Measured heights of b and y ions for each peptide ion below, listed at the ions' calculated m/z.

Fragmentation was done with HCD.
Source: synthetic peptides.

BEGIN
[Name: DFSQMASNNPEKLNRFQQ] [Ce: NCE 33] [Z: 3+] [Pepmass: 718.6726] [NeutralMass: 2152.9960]
Product m/z;Rel. Int.;Annotation
773.39;1000;y13++
838.91;890;y14++
263.10;790;b2
805.43;520;y6
1159.62;510;y9
692.35;500;y5
737.87;500;y12++
147.08;460;y1
946.46;340;y16++
580.31;310;y9++
933.53;250;y7
350.13;150;b3
637.34;140;y10++
578.30;120;y4
694.36;120;y11++
902.94;90;y15++
1062.57;90;y8
275.14;70;y2
478.19;70;b4
1273.66;60;y10
467.27;50;y7++
609.23;50;b5
1474.74;40;y12
END

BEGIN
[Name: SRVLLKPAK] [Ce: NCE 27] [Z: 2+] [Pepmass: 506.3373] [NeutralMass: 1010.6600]
Product m/z;Rel. Int.;Annotation
697.47;1000;b6
315.20;710;y3
433.28;330;b8++
147.11;250;y1
397.77;240;b7++
569.38;170;b5
865.56;170;b8
456.29;90;b4
768.53;80;y7
218.15;60;y2
443.30;60;y4
244.14;40;b2
556.38;20;y5
669.47;20;y6
343.21;10;b3
END

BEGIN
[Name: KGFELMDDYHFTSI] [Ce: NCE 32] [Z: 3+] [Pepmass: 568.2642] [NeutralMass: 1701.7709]
Product m/z;Rel. Int.;Annotation
132.10;1000;y1
618.77;940;b10++
110.07;780;imm. H
575.32;720;b5
219.13;450;y2
1099.48;330;b9
692.31;280;b11++
462.23;250;b4
742.83;240;b12++
936.41;190;b8
786.35;150;b13++
706.36;100;b6
997.43;80;y8
333.19;70;b3
821.39;70;b7
1236.54;70;b10
186.12;50;b2
604.31;40;y5
767.37;30;y6
882.40;30;y7
1128.47;20;y9
END

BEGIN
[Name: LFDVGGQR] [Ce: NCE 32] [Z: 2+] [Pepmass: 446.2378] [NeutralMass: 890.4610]
Product m/z;Rel. Int.;Annotation
631.32;1000;y6
516.29;480;y5
417.22;380;y4
778.38;320;y7
376.19;160;b3
261.16;120;b2
175.12;70;y1
360.20;40;y3
END

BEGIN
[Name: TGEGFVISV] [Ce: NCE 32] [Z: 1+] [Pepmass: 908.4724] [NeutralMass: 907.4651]
Product m/z;Rel. Int.;Annotation
591.28;1000;b6
492.21;946;b5
345.14;419;b4
288.12;301;b3
205.12;183;y2
704.36;183;b7
159.08;129;b2
318.20;75;y3
791.39;43;b8
END

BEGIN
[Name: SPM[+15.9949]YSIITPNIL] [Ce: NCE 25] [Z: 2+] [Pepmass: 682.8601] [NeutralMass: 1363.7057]
Product m/z;Rel. Int.;Annotation
1120.53;1000;b10
909.44;960;b8
456.28;700;y4
808.39;460;b7
557.33;390;y5
245.19;310;y2
695.31;190;b6
582.22;150;b5
132.10;140;y1
495.19;100;b4
1233.62;90;b11
END

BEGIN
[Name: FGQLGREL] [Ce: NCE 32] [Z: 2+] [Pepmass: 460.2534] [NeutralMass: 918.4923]
Product m/z;Rel. Int.;Annotation
474.27;1000;y4
587.35;850;y5
772.43;760;y7
333.16;290;b3
715.41;260;y6
205.10;250;b2
132.10;50;y1
659.36;50;b6
417.25;40;y3
261.14;10;y2
294.18;10;y5++
446.24;10;b4
788.40;10;b7
END

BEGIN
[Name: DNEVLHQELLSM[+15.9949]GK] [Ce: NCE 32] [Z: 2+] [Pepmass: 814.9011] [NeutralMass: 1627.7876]
Product m/z;Rel. Int.;Annotation
359.12;1000;b3
230.08;412;b2
458.19;412;b4
204.13;353;y2
438.20;353;y4
1058.53;353;y9
965.43;294;b8
1078.52;294;b9
529.77;235;y9++
708.33;235;b6
1171.61;235;y10
351.17;177;y3
836.39;177;b7
921.47;177;y8
1191.60;177;b10
147.11;118;y1
551.29;118;y5
571.27;118;b5
586.31;118;y10++
664.37;118;y6
793.41;118;y7
757.39;59;y13++
END

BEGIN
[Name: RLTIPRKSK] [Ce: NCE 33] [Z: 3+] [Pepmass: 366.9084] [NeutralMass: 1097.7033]
Product m/z;Rel. Int.;Annotation
371.24;1000;b3
433.29;530;b7++
615.39;500;y5
484.32;220;b4
270.19;200;b2
369.24;190;b6++
147.11;160;y1
476.81;160;b8++
308.20;100;y5++
END

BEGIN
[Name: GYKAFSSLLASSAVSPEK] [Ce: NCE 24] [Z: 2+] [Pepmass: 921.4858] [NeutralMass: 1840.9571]
Product m/z;Rel. Int.;Annotation
875.45;1000;y9
811.44;870;y16++
988.53;870;y10
420.22;860;b4
1275.68;850;y13
460.24;830;y4
373.21;700;y3
1422.75;680;y14
567.29;650;b5
804.41;640;y8
967.52;600;b9
1493.78;590;y15
1188.65;480;y12
854.44;440;b8
1038.56;410;b10
1382.73;360;b14
1101.61;340;y11
654.32;330;b6
717.38;280;y7
1469.76;280;b15
349.19;250;b3
741.36;180;b7
630.35;140;y6
1125.59;130;b11
559.31;120;y5
848.43;120;b17++
147.11;90;y1
892.98;70;y17++
1212.63;70;b12
1283.66;60;b13
221.09;40;b2
END

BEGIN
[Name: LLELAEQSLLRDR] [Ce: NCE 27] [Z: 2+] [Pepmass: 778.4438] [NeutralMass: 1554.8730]
Product m/z;Rel. Int.;Annotation
175.12;1000;y1
1381.77;820;b12
600.84;470;y10++
444.26;300;y7++
356.22;240;b3
227.18;200;b2
665.36;180;y11++
887.51;130;y7
290.15;110;y2
669.38;110;b6
1016.55;80;y8
1266.74;70;b11
469.30;60;b4
540.34;50;b5
544.30;50;y9++
446.25;40;y3
508.78;40;y8++
759.45;40;y6
END

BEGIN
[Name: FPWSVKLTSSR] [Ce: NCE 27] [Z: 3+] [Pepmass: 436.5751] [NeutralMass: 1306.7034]
Product m/z;Rel. Int.;Annotation
532.30;1000;y9++
580.82;969;y10++
450.23;585;y4
563.31;385;y5
439.26;369;y8++
349.18;200;y3
691.41;169;y6
877.51;169;y8
523.79;139;b9++
245.13;123;b2
346.21;92;y6++
790.48;77;y7
282.16;46;y5++
395.74;46;y7++
745.40;46;b6
175.12;31;y1
262.15;31;y2
617.31;31;b5
225.62;15;y4++
429.75;15;b7++
431.21;15;b3
518.24;15;b4
1063.59;15;y9
END

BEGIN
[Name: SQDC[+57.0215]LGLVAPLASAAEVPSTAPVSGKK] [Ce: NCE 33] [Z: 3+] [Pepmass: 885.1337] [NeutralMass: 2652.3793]
Product m/z;Rel. Int.;Annotation
971.55;1000;y10
615.38;420;y6
216.10;220;b2
331.12;170;b3
1070.62;160;y11
1270.70;120;y13
686.42;110;y7
1199.66;110;y12
944.45;100;b9
419.26;90;y4
873.41;90;b8
1428.77;90;y15
486.28;80;y10++
874.50;80;y9
491.16;70;b4
1709.94;70;y18
774.35;60;b7
787.47;60;y8
855.48;60;y18++
1341.74;50;y14
604.24;40;b5
890.99;40;y19++
1499.81;40;y16
147.11;30;y1
332.23;30;y3
661.26;30;b6
275.21;20;y2
308.19;10;y6++
1041.50;10;b10
END

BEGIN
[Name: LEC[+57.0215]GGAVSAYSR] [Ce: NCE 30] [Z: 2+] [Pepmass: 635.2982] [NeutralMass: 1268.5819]
Product m/z;Rel. Int.;Annotation
1027.46;1000;y10
867.43;900;y9
583.28;860;y5
682.35;550;y6
243.13;420;b2
810.41;370;y8
514.23;320;y10++
753.39;200;y7
496.25;140;y4
403.16;130;b3
425.21;120;y3
262.15;90;y2
1156.51;60;y11
588.24;50;b6
175.12;40;y1
578.76;20;y11++
517.21;10;b5
END